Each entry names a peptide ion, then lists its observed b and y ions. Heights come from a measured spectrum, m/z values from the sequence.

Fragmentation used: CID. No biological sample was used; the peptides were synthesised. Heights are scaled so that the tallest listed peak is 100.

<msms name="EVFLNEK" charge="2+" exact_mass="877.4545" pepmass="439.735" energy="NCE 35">
<Mz>147.11 229.12 252.14 276.16 325.68 375.21 376.19 390.20 489.27 503.28 603.31 650.35 732.36 749.42</Mz>
<height>9 19 1 24 73 14 6 100 2 39 14 38 7 4</height>
<annotation>"y1" "b2" "y4++" "y2" "y5++" "y6++" "b3" "y3" "b4" "y4" "b5" "y5" "b6" "y6"</annotation>
</msms>

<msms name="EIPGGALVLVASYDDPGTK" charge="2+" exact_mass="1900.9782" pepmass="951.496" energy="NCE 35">
<Mz>305.18 340.19 397.21 402.23 454.23 477.21 517.26 525.27 526.75 583.29 632.29 638.35 689.37 737.42 795.35 830.43 850.50 882.38 949.57 953.42 1020.61 1052.49 1107.64 1165.57 1264.64 1270.70 1377.73 1385.73 1448.76 1500.76 1505.78 1562.81 1597.81 1654.83 1659.86 1755.88</Mz>
<height>1 1 1 13 1 1 3 1 1 1 4 3 1 8 8 100 9 22 1 1 13 15 5 17 8 2 4 3 1 6 1 1 1 1 2 1</height>
<annotation>"y3" "b3" "b4" "y4" "b5" "y9++" "y5" "b6" "y10++" "y11++" "y6" "b7" "y13++" "b8" "y7" "y17++" "b9" "y8" "b10" "y9" "b11" "y10" "b12" "y11" "y12" "b13" "y13" "b14" "y14" "b15" "y15" "y16" "b16" "b17" "y17" "b18"</annotation>
</msms>

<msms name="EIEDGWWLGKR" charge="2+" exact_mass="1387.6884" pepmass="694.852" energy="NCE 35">
<Mz>243.13 303.21 330.20 360.24 372.18 423.24 451.75 473.32 487.20 509.27 544.22 573.79 630.33 659.40 730.30 845.48 902.50 916.38 1017.53 1029.47 1086.49 1146.57 1214.58 1259.65</Mz>
<height>6 5 3 37 2 5 87 37 12 31 2 67 38 69 5 18 100 8 41 7 2 39 4 1</height>
<annotation>"b2" "y2" "y5++" "y3" "b3" "y6++" "y7++" "y4" "b4" "y8++" "b5" "y9++" "y10++" "y5" "b6" "y6" "y7" "b7" "y8" "b8" "b9" "y9" "b10" "y10"</annotation>
</msms>

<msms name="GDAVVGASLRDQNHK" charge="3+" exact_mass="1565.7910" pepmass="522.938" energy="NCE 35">
<Mz>147.11 173.06 244.09 284.17 343.16 398.21 399.20 442.23 455.75 463.76 499.25 499.26 526.27 534.78 563.29 570.29 585.30 612.83 641.30 642.32 657.32 662.36 697.88 710.85 770.40 797.40 997.52 1041.53 1125.58</Mz>
<height>1 1 6 1 8 1 1 9 1 1 4 4 1 3 36 1 1 100 1 1 1 15 17 1 1 1 1 1 1</height>
<annotation>"y1" "b2" "b3" "y2" "b4" "y3" "y6++" "b5" "y7++" "b10++" "b6" "y8++" "y4" "y9++" "y10++" "b7" "b12++" "y11++" "y5" "b13++" "b8" "y12++" "y13++" "b14++" "b9" "y6" "y8" "b11" "y10"</annotation>
</msms>

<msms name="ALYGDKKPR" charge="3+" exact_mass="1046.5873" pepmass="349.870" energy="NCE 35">
<Mz>175.12 185.13 200.64 264.68 272.17 322.20 348.19 350.71 388.72 400.27 405.21 432.24 437.25 488.78 520.24 528.36 643.39 648.34 700.41 776.43</Mz>
<height>1 8 1 22 3 1 1 1 1 1 1 100 1 7 6 1 1 1 1 1</height>
<annotation>"y1" "b2" "y3++" "y4++" "y2" "y5++" "b3" "y6++" "b7++" "y3" "b4" "y7++" "b8++" "y8++" "b5" "y4" "y5" "b6" "y6" "b7"</annotation>
</msms>

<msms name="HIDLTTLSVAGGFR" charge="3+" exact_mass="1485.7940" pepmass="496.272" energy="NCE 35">
<Mz>175.12 190.11 240.13 251.15 254.14 303.67 322.19 341.18 347.19 366.18 379.21 397.72 403.73 436.23 441.24 454.25 479.26 504.78 507.27 526.29 554.80 561.32 580.31 583.31 606.34 618.83 656.85 675.37 681.36 693.37 794.44 806.45 881.47 907.50 980.54 1008.55 1051.58 1121.63 1165.62</Mz>
<height>1 1 1 1 1 2 2 1 2 1 10 3 1 51 9 1 6 1 43 100 20 1 2 4 10 1 1 1 2 6 3 1 3 1 1 1 1 1 1</height>
<annotation>"y1" "y3++" "b4++" "b2" "y5++" "y6++" "y2" "b6++" "y7++" "b3" "y3" "b7++" "y8++" "y4" "b8++" "y9++" "b4" "y10++" "y5" "b10++" "b11++" "y11++" "b5" "b12++" "y6" "y12++" "b13++" "y13++" "b6" "y7" "b7" "y8" "b8" "y9" "b9" "y10" "b10" "y11" "b12"</annotation>
</msms>

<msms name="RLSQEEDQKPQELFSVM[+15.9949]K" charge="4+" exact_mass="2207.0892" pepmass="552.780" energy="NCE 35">
<Mz>197.11 240.63 243.15 270.19 294.15 307.67 314.16 357.22 370.70 372.19 393.22 404.54 408.22 429.70 435.23 447.22 450.91 480.25 485.28 489.25 490.24 493.73 499.25 527.93 532.26 547.78 557.78 575.28 576.96 605.97 606.30 611.83 614.33 617.96 627.32 638.99 646.98 670.33 675.86 684.67 688.00 733.37 734.85 740.40 743.37 791.40 797.89 858.40 862.41 864.93 869.44 908.45 926.44 986.45 1026.50 1094.56 1114.55</Mz>
<height>1 1 2 9 3 11 8 6 4 25 5 1 1 12 3 4 3 27 26 9 36 4 2 29 16 1 1 5 8 6 6 13 21 1 53 1 1 6 11 1 8 100 77 7 6 30 38 2 9 3 2 1 1 1 1 1 1</height>
<annotation>"y3++" "y4++" "b4++" "b2" "y2" "b5++" "y5++" "b3" "y6++" "b6++" "y3" "b10+++" "y10+++" "b7++" "y7++" "b11+++" "y11+++" "y4" "b4" "y12+++" "b12+++" "b8++" "y8++" "b13+++" "y13+++" "y9++" "b9++" "y14+++" "b14+++" "b15+++" "b10++" "y10++" "b5" "y15+++" "y5" "b16+++" "y16+++" "b11++" "y11++" "y17+++" "b17+++" "y12++" "b12++" "y6" "b6" "b13++" "y13++" "b7" "y14++" "b14++" "y7" "b15++" "y15++" "b8" "y17++" "y9" "b9"</annotation>
</msms>

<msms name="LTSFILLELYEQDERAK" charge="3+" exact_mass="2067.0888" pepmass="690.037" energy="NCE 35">
<Mz>215.14 218.15 252.15 302.17 374.25 438.21 449.24 503.29 519.75 562.32 576.29 618.32 640.81 675.41 697.35 746.38 753.89 788.49 810.44 875.42 883.97 917.53 927.49 961.50 978.01 1030.62 1038.49 1151.57 1193.68 1393.70 1506.78</Mz>
<height>2 1 1 1 1 1 1 1 1 2 2 1 5 3 2 1 13 1 13 1 9 1 100 1 14 1 1 1 1 1 1</height>
<annotation>"b2" "y2" "y4++" "b3" "y3" "y7++" "b4" "y4" "y8++" "b5" "y9++" "y5" "y10++" "b6" "y11++" "y6" "y12++" "b7" "y13++" "y7" "y14++" "b8" "y15++" "b16++" "y16++" "b9" "y8" "y9" "b10" "y11" "y12"</annotation>
</msms>

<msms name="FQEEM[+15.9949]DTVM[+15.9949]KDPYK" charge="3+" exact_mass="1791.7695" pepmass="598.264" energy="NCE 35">
<Mz>204.12 276.13 310.18 399.20 405.18 407.23 499.25 522.26 534.22 630.29 636.27 650.35 681.25 693.78 694.81 759.33 796.28 797.39 823.36 823.84 896.45 897.33 996.40 997.50 1112.53 1386.56 1388.61</Mz>
<height>1 15 3 1 3 57 9 3 9 5 1 4 2 60 22 100 7 6 11 11 2 2 4 1 4 1 1</height>
<annotation>"y3++" "b2" "y2" "y6++" "b3" "y3" "y8++" "y4" "b4" "y10++" "b10++" "y5" "b5" "b11++" "y11++" "y12++" "b6" "y6" "y13++" "b13++" "y7" "b7" "b8" "y8" "y9" "b11" "y11"</annotation>
</msms>